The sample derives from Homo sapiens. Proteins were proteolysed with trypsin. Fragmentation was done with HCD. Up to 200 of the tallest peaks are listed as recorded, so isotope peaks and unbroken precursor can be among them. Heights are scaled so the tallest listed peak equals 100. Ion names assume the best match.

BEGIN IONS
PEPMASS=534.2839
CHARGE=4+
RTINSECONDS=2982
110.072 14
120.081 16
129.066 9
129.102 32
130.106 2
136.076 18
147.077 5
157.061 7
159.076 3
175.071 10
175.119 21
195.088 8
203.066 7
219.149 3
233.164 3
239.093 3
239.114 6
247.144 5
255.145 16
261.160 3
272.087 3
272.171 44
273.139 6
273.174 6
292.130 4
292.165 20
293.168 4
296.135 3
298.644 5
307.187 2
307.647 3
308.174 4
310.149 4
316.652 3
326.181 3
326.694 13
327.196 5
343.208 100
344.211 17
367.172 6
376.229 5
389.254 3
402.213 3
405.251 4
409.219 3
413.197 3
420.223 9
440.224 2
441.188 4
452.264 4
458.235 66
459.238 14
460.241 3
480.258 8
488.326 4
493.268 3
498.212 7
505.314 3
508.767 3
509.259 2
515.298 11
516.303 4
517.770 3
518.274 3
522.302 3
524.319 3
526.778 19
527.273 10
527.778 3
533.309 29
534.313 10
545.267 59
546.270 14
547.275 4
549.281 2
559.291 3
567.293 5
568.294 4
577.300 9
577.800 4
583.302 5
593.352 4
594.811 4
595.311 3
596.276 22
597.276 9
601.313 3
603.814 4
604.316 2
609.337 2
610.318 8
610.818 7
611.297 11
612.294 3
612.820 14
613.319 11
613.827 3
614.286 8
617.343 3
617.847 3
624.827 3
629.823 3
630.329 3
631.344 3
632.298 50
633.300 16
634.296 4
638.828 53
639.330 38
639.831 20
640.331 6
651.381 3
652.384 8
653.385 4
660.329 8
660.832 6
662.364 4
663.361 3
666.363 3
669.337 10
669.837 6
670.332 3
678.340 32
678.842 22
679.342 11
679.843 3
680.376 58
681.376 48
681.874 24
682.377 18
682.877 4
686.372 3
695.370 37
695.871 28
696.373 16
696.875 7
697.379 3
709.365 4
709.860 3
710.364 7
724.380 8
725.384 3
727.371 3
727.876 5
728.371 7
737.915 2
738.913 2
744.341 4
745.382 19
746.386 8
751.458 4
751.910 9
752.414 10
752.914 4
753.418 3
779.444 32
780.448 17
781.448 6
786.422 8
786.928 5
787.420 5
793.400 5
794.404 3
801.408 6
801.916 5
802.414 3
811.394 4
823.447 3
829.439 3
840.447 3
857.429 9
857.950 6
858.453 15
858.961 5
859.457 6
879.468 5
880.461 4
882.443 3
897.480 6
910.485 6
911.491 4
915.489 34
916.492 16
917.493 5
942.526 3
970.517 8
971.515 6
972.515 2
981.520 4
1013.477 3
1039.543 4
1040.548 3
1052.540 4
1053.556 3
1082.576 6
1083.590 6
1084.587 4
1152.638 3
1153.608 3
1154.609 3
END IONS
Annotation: y1 +R at 175.119, y2 +P at 272.171, y3 +A at 343.208, y4 +D at 458.235, y5 +S at 545.267, y5^2 at 273.139, y6 +S at 632.298, y6^2 at 316.652, y7 +L at 745.382, y9 +GL at 915.489, y10 +H at 1052.540, y10^2 at 526.778, y11^2 +T at 577.300, y12^2 +A at 612.820, y13^2 +M at 678.340, y14^2 +V at 727.876, y15^2 +F at 801.408, y16^2 +I at 857.950, b2 +GA at 129.066, b3 +Y at 292.130, b4 +K at 420.223, b6 +IF at 680.376, b7 +V at 779.444, b8 +M at 910.485, b9 +A at 981.520, b10 +T at 1082.576, b11^2 +H at 610.318, b12^2 +G at 638.828, b13^2 +L at 695.370, b14^2 +L at 751.910, y2-NH3 at 255.145, y3-NH3 at 326.181, y4-H2O at 440.224, y6-H2O at 614.286, y6-H2O^2 at 307.647, y7-H2O at 727.371, y9-H2O at 897.480, y10-H2O^2 at 517.770, y12-H2O^2 at 603.814, y13-H2O^2 at 669.337, b4-H2O at 402.213, b5-H2O at 515.298, b6-H2O at 662.364, b11-H2O^2 at 601.313, b12-H2O^2 at 629.823, b15-H2O^2 at 786.422, a6 at 652.384, SS-CO internal at 147.077, SS-H2O internal at 157.061, SS internal at 175.071, HG internal at 195.088, SD internal at 203.066, FV-CO internal at 219.149, IF-CO internal at 233.164, TH internal at 239.114, FV internal at 247.144, IF internal at 261.160, YK internal at 292.165, THG internal at 296.135, ATH internal at 310.149, ATHG internal at 367.172, KIF internal at 389.254, YKI internal at 405.251, THGL internal at 409.219, MATH internal at 441.188, KIFV internal at 488.326, immonium H at 110.072, immonium F at 120.081, immonium Y at 136.076, y2 iso1 at 273.174, YK internal iso1 at 293.168, y3 iso1 at 344.211, y4 iso1 at 459.238, y4 iso2 at 460.241, b5-H2O iso1 at 516.303, y10-H2O^2 iso1 at 518.274, y5 iso1 at 546.270, y5 iso2 at 547.275, y11^2 iso1 at 577.800, y12-H2O^2 iso1 at 604.316, b11^2 iso1 at 610.818, y12^2 iso1 at 613.319, y12^2 iso2 at 613.827, b12-H2O^2 iso1 at 630.329, y6 iso1 at 633.300, b12^2 iso1 at 639.330, b12^2 iso2 at 639.831, b12^2 iso3 at 640.331, a6 iso1 at 653.385, y13-H2O^2 iso1 at 669.837, y13^2 iso1 at 678.842, y13^2 iso2 at 679.342, y13^2 iso3 at 679.843, b6 iso1 at 681.376, b6 iso2 at 682.377, b13^2 iso1 at 695.871, b13^2 iso2 at 696.373, b13^2 iso3 at 696.875, y14^2 iso1 at 728.371, y7 iso1 at 746.386, b14^2 iso1 at 752.414, b14^2 iso2 at 752.914, b14^2 iso3 at 753.418, b7 iso1 at 780.448, b7 iso2 at 781.448, b15-H2O^2 iso1 at 786.928, y15^2 iso1 at 801.916, y15^2 iso2 at 802.414, b8 iso1 at 911.491, y9 iso1 at 916.492, y9 iso2 at 917.493
Likeliest peptide: GAYKIFVMATHGLLSSDAPR [high]
Monoisotopic mass: 2133.1041 Da | Mass error: +1.1 ppm | Protein: Phosphoribosyl pyrophosphate synthase-associated protein 2 (PRPSAP2, O60256) | Position in protein: 289-308 | Species: Homo sapiens | Residues the ladder does not order: G1-A2